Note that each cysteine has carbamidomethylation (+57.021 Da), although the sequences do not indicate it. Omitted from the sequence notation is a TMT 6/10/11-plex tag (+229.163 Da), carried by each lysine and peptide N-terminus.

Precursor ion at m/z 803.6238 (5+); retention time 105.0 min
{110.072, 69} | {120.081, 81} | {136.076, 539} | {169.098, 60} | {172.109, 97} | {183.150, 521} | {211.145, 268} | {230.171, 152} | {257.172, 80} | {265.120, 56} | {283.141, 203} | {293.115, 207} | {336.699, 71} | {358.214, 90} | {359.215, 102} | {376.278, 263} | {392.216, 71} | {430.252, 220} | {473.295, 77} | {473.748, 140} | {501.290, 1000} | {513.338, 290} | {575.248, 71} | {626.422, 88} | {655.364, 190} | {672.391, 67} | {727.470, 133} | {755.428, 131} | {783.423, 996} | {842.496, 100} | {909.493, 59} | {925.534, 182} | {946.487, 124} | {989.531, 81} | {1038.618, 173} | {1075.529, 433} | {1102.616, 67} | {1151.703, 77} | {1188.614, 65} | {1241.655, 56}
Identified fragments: {"376.278": "y1 +K", "513.338": "y2 +H", "257.172": "y2^2", "626.422": "y3 +L", "727.470": "y4 +T", "842.496": "y5 +D", "989.531": "y6 +M[Oxidation]", "1102.616": "y7 +I", "672.391": "y9^2 +QI", "359.215": "b1 +E", "430.252": "b2 +A", "501.290": "b3 +A", "655.364": "b5 +PG", "783.423": "b6 +Q", "946.487": "b7 +Y", "1075.529": "b8 +E", "1188.614": "b9 +I", "925.534": "y6-64", "1038.618": "y7-64", "1151.703": "y8-64", "473.295": "a3", "755.428": "a6", "169.098": "int AP", "183.150": "int PI-28", "211.145": "int PI", "265.120": "int YE-28", "283.141": "int PGQ", "293.115": "int YE", "358.214": "int PIF", "575.248": "int PGQYE", "110.072": "imm H", "120.081": "imm F", "136.076": "imm Y", "230.171": "tag ion"}
Hits:
- EAAPGQYEIAPIFTSTNIATDHNQIIM[Oxidation]DTLHK (99%)
Mods: oxidation on M27; Chemical formula: C172[13C]8H283N43[15N]2O56S; Monoisotopic mass: 4013.0610 Da; Mass error: +5.4 ppm; Matched intensity: 94%; Measured neutral mass: 4013.083 Da

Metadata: The sample was sourced from Desulfitobacterium hafniense DCB-2. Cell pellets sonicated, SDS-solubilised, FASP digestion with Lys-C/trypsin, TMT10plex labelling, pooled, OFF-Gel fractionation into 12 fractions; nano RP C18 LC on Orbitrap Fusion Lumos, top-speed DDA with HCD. Recorded for this sample: strain: DCB-2; material: cells; extract: OFF-Gel peptide fraction; fraction: 02. Digestion was done with trypsin. Measured on Orbitrap Fusion Lumos (HCD).